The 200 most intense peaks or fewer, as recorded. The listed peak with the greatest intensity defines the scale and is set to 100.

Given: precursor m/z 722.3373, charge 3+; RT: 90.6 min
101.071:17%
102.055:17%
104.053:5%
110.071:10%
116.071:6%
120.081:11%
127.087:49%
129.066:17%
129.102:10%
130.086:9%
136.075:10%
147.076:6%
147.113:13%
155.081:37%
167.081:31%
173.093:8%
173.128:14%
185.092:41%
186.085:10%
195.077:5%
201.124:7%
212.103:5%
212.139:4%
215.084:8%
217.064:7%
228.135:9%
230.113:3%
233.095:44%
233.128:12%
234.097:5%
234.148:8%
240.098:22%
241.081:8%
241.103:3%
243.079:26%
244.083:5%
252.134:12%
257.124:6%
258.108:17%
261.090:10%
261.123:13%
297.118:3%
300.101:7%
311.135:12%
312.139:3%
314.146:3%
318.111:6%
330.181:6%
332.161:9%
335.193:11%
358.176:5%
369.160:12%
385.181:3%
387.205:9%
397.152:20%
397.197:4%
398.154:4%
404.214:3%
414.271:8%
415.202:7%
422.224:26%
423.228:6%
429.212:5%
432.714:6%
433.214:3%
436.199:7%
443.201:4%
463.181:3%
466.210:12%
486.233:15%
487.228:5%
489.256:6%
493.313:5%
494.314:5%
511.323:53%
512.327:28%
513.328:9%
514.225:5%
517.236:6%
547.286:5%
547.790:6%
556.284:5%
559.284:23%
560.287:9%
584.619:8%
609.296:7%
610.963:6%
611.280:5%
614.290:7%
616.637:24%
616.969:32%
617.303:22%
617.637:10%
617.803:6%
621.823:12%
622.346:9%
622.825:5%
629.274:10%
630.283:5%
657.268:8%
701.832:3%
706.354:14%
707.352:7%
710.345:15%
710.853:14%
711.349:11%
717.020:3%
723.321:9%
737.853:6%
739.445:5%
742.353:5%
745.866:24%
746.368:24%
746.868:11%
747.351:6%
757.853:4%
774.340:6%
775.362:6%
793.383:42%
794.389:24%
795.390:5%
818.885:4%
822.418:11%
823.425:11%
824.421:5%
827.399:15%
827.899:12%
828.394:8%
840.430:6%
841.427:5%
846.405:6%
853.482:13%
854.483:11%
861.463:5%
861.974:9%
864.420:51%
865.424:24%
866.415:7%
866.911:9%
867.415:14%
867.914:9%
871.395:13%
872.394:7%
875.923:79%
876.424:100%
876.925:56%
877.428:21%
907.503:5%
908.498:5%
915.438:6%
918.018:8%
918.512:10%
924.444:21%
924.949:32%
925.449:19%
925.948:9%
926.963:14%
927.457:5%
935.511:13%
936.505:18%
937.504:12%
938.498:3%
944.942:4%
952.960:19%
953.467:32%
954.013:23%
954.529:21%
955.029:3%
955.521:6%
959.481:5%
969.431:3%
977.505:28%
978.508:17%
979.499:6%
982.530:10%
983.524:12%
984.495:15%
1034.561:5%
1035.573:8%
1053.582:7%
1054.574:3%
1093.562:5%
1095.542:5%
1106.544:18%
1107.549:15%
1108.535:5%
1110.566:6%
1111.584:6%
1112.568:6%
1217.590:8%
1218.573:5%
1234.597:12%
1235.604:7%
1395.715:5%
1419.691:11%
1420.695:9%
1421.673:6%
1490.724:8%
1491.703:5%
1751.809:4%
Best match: EMGPPYAGQQELASFHSTSK
Probability: 99%
Error: +0.3 ppm
Species: Homo sapiens
Order not shown by the fragments: E1-M2, G8-Q9
Labelled peaks: 147.113 is y(1) | 234.148 is y(2) | 335.193 is y(3) | 422.224 is y(4) | 559.284 is y(5) | 706.354 is y(6) | 793.383 is y(7) | 397.197 is y(7)(2+) | 864.420 is y(8) | 432.714 is y(8)(2+) | 977.505 is y(9) | 489.256 is y(9)(2+) | 1106.544 is y(10) | 1234.597 is y(11) | 1419.691 is y(13) | 710.345 is y(13)(2+) | 1490.724 is y(14) | 745.866 is y(14)(2+) | 827.399 is y(15)(2+) | 875.923 is y(16)(2+) | 924.444 is y(17)(2+) | 616.637 is y(17)(3+) | 952.960 is y(18)(2+) | 261.090 is b(2) | 318.111 is b(3) | 129.102 is y(1)-H2O | 130.086 is y(1)-NH3 | 404.214 is y(4)-H2O | 846.405 is y(8)-H2O | 1217.590 is y(11)-NH3 | 609.296 is y(11)-NH3(2+) | 701.832 is y(13)-NH3(2+) | 818.885 is y(15)-NH3(2+) | 866.911 is y(16)-H2O(2+) | 867.415 is y(16)-NH3(2+) | 915.438 is y(17)-H2O(2+) | 243.079 is b(2)-H2O | 300.101 is b(3)-H2O | 397.152 is b(4)-H2O | 657.268 is b(6)-H2O | 102.055 is a(1) | 233.095 is a(2) | 252.134 is internal-GPP | 257.124 is internal-AGQ | 314.146 is internal-GQQ | 332.161 is internal-PYA | 358.176 is internal-PPY | 385.181 is internal-AGQQ | 429.212 is internal-PPYA | 443.201 is internal-ASFH | 486.233 is internal-PPYAG | 614.290 is internal-PPYAGQ | 101.071 is immonium Q | 104.053 is immonium M | 110.071 is immonium H | 120.081 is immonium F | 136.075 is immonium Y | 234.097 is a(2)+i | 244.083 is b(2)-H2O+i | 398.154 is b(4)-H2O+i | 423.228 is y(4)+i | 433.214 is y(8)(2+)+i | 560.287 is y(5)+i | 616.969 is y(17)(3+)+i | 617.303 is y(17)(3+)+2i | 617.637 is y(17)(3+)+3i | 707.352 is y(6)+i | 710.853 is y(13)(2+)+i | 711.349 is y(13)(2+)+2i | 746.368 is y(14)(2+)+i | 746.868 is y(14)(2+)+2i | 794.389 is y(7)+i | 795.390 is y(7)+2i | 827.899 is y(15)(2+)+i | 828.394 is y(15)(2+)+2i | 865.424 is y(8)+i | 867.914 is y(16)-NH3(2+)+i | 876.424 is y(16)(2+)+i | 876.925 is y(16)(2+)+2i | 877.428 is y(16)(2+)+3i | 924.949 is y(17)(2+)+i | 925.449 is y(17)(2+)+2i | 925.948 is y(17)(2+)+3i | 953.467 is y(18)(2+)+i | 978.508 is y(9)+i | 1107.549 is y(10)+i | 1235.604 is y(11)+i | 1420.695 is y(13)+i
Probably co-isolated: EQAINRAGIVQEDVQPPGLK [z=3] - 258.108 is b(2) | 414.271 is y(4) | 511.323 is y(5) | 840.430 is b(8) | 853.482 is y(8)

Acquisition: Taxonomy: Homo sapiens. Sample details: method: Q Exactive, LC-MS/MS. These are HCD spectra.